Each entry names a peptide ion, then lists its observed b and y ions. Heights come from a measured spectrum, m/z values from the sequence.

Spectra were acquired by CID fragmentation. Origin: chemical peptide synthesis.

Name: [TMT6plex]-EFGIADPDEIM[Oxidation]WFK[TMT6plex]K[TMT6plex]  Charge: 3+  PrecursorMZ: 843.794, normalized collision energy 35
* 359.213 (5%) [b1]
* 376.276 (5%) [y1]
* 533.844 (5%) [y4++]
* 563.303 (5%) [b3]
* 663.904 (5%) [y6++]
* 676.387 (11%) [b4]
* 728.425 (26%) [y7++]
* 733.534 (5%) [y2]
* 747.424 (11%) [b5]
* 862.451 (100%) [b6]
* 880.602 (5%) [y3]
* 1066.681 (5%) [y4]
* 1074.531 (11%) [b8]
* 1077.553 (5%) [b14++]
* 1086.084 (5%) [y14++]
* 1203.573 (5%) [b9]

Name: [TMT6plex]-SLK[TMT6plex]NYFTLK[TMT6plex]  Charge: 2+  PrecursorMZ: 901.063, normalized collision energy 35
* 317.202 (12%) [b1]
* 376.276 (100%) [y1]
* 430.286 (16%) [b2]
* 451.297 (7%) [b4++]
* 489.360 (55%) [y2]
* 532.829 (8%) [b5++]
* 590.407 (68%) [y3]
* 606.363 (22%) [b6++]
* 656.887 (56%) [b7++]
* 686.424 (38%) [y7++]
* 713.429 (29%) [b8++]
* 737.476 (68%) [y4]
* 742.966 (57%) [y8++]
* 787.544 (70%) [b3]
* 1014.582 (85%) [y6]
* 1064.651 (67%) [b5]
* 1211.719 (60%) [b6]
* 1312.767 (60%) [b7]
* 1371.840 (35%) [y7]
* 1425.851 (77%) [b8]
* 1484.924 (13%) [y8]

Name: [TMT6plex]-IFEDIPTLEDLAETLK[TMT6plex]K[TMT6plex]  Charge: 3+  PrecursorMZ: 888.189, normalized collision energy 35
* 343.254 (16%) [b1]
* 376.276 (24%) [y1]
* 474.336 (13%) [y4++]
* 490.323 (60%) [b2]
* 538.858 (9%) [y5++]
* 574.376 (11%) [y6++]
* 619.365 (13%) [b3]
* 630.918 (67%) [y7++]
* 688.432 (17%) [y8++]
* 733.534 (24%) [y2]
* 734.392 (100%) [b4]
* 752.953 (20%) [y9++]
* 809.495 (10%) [y10++]
* 846.618 (24%) [y3]
* 847.476 (87%) [b5]
* 860.019 (16%) [y11++]
* 944.529 (3%) [b6]
* 947.665 (22%) [y4]
* 1022.601 (9%) [y14++]
* 1045.577 (7%) [b7]
* 1076.708 (20%) [y5]
* 1087.122 (8%) [y15++]
* 1144.146 (43%) [b16++]
* 1147.745 (18%) [y6]
* 1158.661 (6%) [b8]
* 1160.656 (56%) [y16++]
* 1260.829 (5%) [y7]
* 1287.703 (7%) [b9]
* 1375.856 (6%) [y8]
* 1402.730 (22%) [b10]
* 1504.899 (4%) [y9]
* 1515.814 (5%) [b11]
* 1586.852 (4%) [b12]
* 1617.983 (4%) [y10]
* 1715.894 (4%) [b13]
* 1816.083 (5%) [y12]
* 1816.942 (5%) [b14]

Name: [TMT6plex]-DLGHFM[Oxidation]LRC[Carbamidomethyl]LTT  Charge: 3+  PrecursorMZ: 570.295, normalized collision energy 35
* 221.113 (2%) [y2]
* 326.684 (16%) [b4++]
* 345.197 (8%) [b1]
* 400.219 (8%) [b5++]
* 455.728 (2%) [y7++]
* 458.281 (2%) [b2]
* 473.736 (12%) [b6++]
* 494.228 (1%) [y4]
* 515.303 (28%) [b3]
* 529.262 (7%) [y8++]
* 530.278 (100%) [b7++]
* 597.792 (3%) [y9++]
* 608.329 (7%) [b8++]
* 650.329 (6%) [y5]
* 652.362 (18%) [b4]
* 688.344 (6%) [b9++]
* 744.886 (35%) [b10++]
* 763.413 (15%) [y6]
* 795.410 (32%) [b11++]
* 799.430 (1%) [b5]
* 910.448 (8%) [y7]
* 1057.517 (5%) [y8]

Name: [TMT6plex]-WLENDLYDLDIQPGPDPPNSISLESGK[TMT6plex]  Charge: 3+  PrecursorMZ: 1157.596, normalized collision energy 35
* 376.276 (1%) [y1]
* 520.329 (2%) [y3]
* 649.372 (2%) [y4]
* 679.380 (30%) [y11++]
* 762.456 (2%) [y5]
* 785.420 (4%) [y13++]
* 813.930 (1%) [y14++]
* 849.488 (9%) [y6]
* 862.457 (100%) [y15++]
* 887.446 (3%) [b5]
* 926.486 (22%) [y16++]
* 962.572 (2%) [y7]
* 983.028 (2%) [y17++]
* 1000.530 (4%) [b6]
* 1040.542 (4%) [y18++]
* 1049.604 (2%) [y8]
* 1097.084 (1%) [y19++]
* 1163.647 (2%) [y9]
* 1236.129 (1%) [y21++]
* 1260.700 (2%) [y10]
* 1278.620 (3%) [b8]
* 1357.752 (14%) [y11]
* 1391.704 (4%) [b9]
* 1506.731 (4%) [b10]
* 1569.832 (2%) [y13]
* 1619.815 (9%) [b11]
* 1626.854 (1%) [y14]
* 1723.906 (6%) [y15]
* 1747.874 (24%) [b12]

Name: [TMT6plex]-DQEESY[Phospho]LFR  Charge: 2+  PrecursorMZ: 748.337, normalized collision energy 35
* 322.187 (11%) [y2]
* 345.197 (97%) [b1]
* 435.271 (10%) [y3]
* 447.691 (1%) [y6++]
* 473.256 (33%) [b2]
* 576.242 (2%) [y8++]
* 602.298 (68%) [b3]
* 678.301 (16%) [y4]
* 731.341 (100%) [b4]
* 765.333 (77%) [y5]
* 818.373 (24%) [b5]
* 894.376 (9%) [y6]
* 1023.418 (13%) [y7]
* 1061.403 (30%) [b6]
* 1151.477 (8%) [y8]
* 1174.487 (54%) [b7]
* 1321.555 (60%) [b8]

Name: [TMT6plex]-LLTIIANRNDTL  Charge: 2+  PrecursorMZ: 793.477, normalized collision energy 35
* 343.254 (12%) [b1]
* 456.338 (10%) [b2]
* 557.386 (10%) [b3]
* 562.871 (7%) [b8++]
* 618.321 (4%) [y5]
* 619.893 (4%) [b9++]
* 670.470 (15%) [b4]
* 677.406 (100%) [b10++]
* 727.930 (13%) [b11++]
* 732.363 (3%) [y6]
* 783.554 (10%) [b5]
* 803.401 (5%) [y7]
* 854.591 (7%) [b6]
* 916.485 (10%) [y8]
* 968.634 (3%) [b7]
* 1029.569 (7%) [y9]
* 1130.616 (13%) [y10]
* 1243.700 (13%) [y11]

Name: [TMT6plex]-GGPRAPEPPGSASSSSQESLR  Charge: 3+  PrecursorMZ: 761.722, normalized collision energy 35
* 287.192 (2%) [b1]
* 299.187 (9%) [b4++]
* 334.706 (3%) [b5++]
* 344.213 (3%) [b2]
* 375.235 (8%) [y3]
* 383.232 (3%) [b6++]
* 447.753 (100%) [b7++]
* 496.280 (14%) [b8++]
* 504.278 (2%) [y4]
* 544.806 (5%) [b9++]
* 573.317 (5%) [b10++]
* 597.367 (3%) [b4]
* 616.833 (10%) [b11++]
* 632.336 (2%) [y5]
* 646.807 (7%) [y13++]
* 652.351 (14%) [b12++]
* 668.404 (2%) [b5]
* 695.334 (40%) [y14++]
* 695.867 (38%) [b13++]
* 719.368 (5%) [y6]
* 739.383 (11%) [b14++]
* 782.899 (3%) [b15++]
* 806.400 (6%) [y7]
* 808.382 (2%) [y16++]
* 826.416 (5%) [b16++]
* 843.900 (1%) [y17++]
* 890.445 (3%) [b17++]
* 893.432 (8%) [y8]
* 894.500 (25%) [b7]
* 954.966 (23%) [b18++]
* 970.477 (3%) [y19++]
* 980.464 (10%) [y9]
* 991.552 (1%) [b8]
* 998.482 (11%) [b19++]
* 1051.501 (6%) [y10]
* 1055.024 (10%) [b20++]
* 1138.533 (3%) [y11]
* 1145.626 (1%) [b10]
* 1195.555 (4%) [y12]
* 1292.608 (8%) [y13]
* 1389.661 (43%) [y14]
* 1390.728 (22%) [b13]
* 1615.756 (2%) [y16]

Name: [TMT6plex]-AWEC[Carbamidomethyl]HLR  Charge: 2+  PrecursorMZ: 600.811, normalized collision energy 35
* 175.119 (15%) [y1]
* 288.203 (8%) [y2]
* 301.207 (31%) [b1]
* 357.671 (3%) [y5++]
* 425.262 (11%) [y3]
* 450.711 (2%) [y6++]
* 457.213 (100%) [b5++]
* 487.287 (25%) [b2]
* 513.755 (35%) [b6++]
* 585.293 (88%) [y4]
* 616.329 (79%) [b3]
* 714.335 (26%) [y5]
* 776.360 (53%) [b4]
* 900.414 (67%) [y6]
* 913.419 (60%) [b5]
* 1026.503 (55%) [b6]

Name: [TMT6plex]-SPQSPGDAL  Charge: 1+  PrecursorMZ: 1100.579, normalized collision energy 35
* 317.202 (2%) [b1]
* 472.240 (8%) [y5]
* 542.314 (8%) [b3]
* 559.272 (4%) [y6]
* 629.346 (24%) [b4]
* 783.420 (2%) [b6]
* 784.384 (22%) [y8]
* 898.447 (100%) [b7]
* 969.484 (16%) [b8]

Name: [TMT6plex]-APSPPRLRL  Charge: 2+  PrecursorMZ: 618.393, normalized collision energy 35
* 301.207 (11%) [b1]
* 418.253 (2%) [b6++]
* 468.293 (3%) [y8++]
* 474.795 (1%) [b7++]
* 485.292 (3%) [b3]
* 552.846 (100%) [b8++]
* 751.494 (1%) [y6]
* 835.499 (1%) [b6]
* 935.578 (9%) [y8]

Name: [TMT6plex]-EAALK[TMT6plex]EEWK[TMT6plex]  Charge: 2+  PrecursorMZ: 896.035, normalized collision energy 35
* 359.213 (22%) [b1]
* 376.276 (29%) [y1]
* 430.250 (21%) [b2]
* 486.318 (5%) [b5++]
* 501.287 (31%) [b3]
* 550.839 (8%) [b6++]
* 562.355 (90%) [y2]
* 589.353 (6%) [y5++]
* 614.371 (21%) [b4]
* 615.361 (24%) [b7++]
* 645.895 (15%) [y6++]
* 681.413 (16%) [y7++]
* 691.398 (51%) [y3]
* 708.400 (12%) [b8++]
* 716.932 (100%) [y8++]
* 820.440 (51%) [y4]
* 971.629 (43%) [b5]
* 1100.672 (61%) [b6]
* 1177.698 (46%) [y5]
* 1229.714 (95%) [b7]
* 1290.782 (32%) [y6]
* 1361.819 (28%) [y7]
* 1415.793 (33%) [b8]
* 1432.856 (42%) [y8]